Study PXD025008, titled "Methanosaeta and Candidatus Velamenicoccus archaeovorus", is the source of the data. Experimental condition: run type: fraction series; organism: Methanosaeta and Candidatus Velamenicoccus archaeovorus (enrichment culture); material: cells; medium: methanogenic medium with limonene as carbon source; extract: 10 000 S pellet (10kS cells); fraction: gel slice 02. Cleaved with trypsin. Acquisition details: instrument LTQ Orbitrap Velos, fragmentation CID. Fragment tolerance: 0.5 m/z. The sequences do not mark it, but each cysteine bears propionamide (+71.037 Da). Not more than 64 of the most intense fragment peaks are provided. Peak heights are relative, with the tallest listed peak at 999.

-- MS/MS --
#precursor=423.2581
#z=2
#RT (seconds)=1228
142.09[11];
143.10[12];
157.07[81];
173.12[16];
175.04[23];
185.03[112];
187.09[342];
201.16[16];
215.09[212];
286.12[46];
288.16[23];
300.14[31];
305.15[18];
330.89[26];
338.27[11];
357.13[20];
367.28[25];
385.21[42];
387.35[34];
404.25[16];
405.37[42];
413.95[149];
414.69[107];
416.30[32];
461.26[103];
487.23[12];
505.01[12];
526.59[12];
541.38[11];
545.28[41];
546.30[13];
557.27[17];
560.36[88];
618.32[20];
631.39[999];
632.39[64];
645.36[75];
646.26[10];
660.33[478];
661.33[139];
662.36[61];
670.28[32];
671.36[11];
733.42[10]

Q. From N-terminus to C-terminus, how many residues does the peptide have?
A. 9 residues.

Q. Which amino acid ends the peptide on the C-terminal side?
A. Residue: lysine (K).

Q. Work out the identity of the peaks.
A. 305.15 = y3 +SAK, 461.26 = y5 +GV, 560.36 = y6 +V, 631.39 = y7 +A, 215.09 = b2 +TI, 286.12 = b3 +A, 385.21 = b4 +V, 288.16 = y3-NH3, 367.28 = b4-H2O, 187.09 = a2, 413.95 = parent-H2O++, 632.39 = y7 isotope

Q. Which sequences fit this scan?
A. TIAVGVSAK (firm)

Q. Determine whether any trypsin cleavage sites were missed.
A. None present.

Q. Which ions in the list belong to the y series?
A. y3, y5, y6 and y7.

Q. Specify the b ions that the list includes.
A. b2, b3 and b4.

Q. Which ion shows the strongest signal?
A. The peak at m/z 631.39 is y7: the last 7 residues (AVGVSAK), charge 1+.